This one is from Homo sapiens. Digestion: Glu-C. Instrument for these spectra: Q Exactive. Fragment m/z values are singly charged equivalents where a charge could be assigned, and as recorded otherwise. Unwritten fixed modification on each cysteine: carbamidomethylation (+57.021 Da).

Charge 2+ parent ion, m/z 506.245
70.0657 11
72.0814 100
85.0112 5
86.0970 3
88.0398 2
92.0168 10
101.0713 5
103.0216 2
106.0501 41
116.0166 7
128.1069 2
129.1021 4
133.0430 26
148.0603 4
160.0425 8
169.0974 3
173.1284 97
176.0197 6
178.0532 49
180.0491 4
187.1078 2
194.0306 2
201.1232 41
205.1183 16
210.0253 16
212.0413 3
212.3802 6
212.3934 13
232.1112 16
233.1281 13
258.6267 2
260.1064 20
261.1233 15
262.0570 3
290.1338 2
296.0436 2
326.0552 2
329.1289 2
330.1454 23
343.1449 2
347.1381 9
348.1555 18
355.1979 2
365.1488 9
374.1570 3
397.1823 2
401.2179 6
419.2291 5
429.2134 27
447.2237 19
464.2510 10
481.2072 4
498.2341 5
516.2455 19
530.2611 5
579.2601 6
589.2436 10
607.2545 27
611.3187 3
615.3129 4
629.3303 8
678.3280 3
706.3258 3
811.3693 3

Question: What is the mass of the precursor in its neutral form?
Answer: The calculation (m/z − 1.00728) × 2 returns 1010.475 Da.

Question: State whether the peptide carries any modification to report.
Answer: The answer is no.

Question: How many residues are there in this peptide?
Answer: Length: 9 residues.

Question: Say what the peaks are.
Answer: y1 +S (106.0501); y2 +V (205.1183); y3 +C (365.1488); y7 (811.3693); b2 +TV (201.1232); y1-H2O (88.0398); y2-H2O (187.1078); y3-H2O (347.1381); b5-H2O (530.2611); b6-H2O (629.3303); a2 (173.1284); int VC-CO (232.1112); int PY-CO (233.1281); int VC (260.1064); int PY (261.1233); int PYS-H2O (330.1454); int PYS (348.1555); int VPYS (447.2237); int PYSVC (607.2545); int PYSVCV (706.3258); imm P (70.0657); imm V (72.0814); imm C(cam) (133.0430)

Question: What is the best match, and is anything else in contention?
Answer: TVPYSVCVS, firm

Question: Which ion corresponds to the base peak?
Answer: The peak at m/z 72.0814 is assigned to imm V, which represents the immonium ion of valine.

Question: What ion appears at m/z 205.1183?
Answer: The peak at m/z 205.1183 belongs to y2, i.e. the last 2 residues (VS), charge 1+.

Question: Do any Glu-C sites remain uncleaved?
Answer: None were missed.

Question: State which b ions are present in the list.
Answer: b2.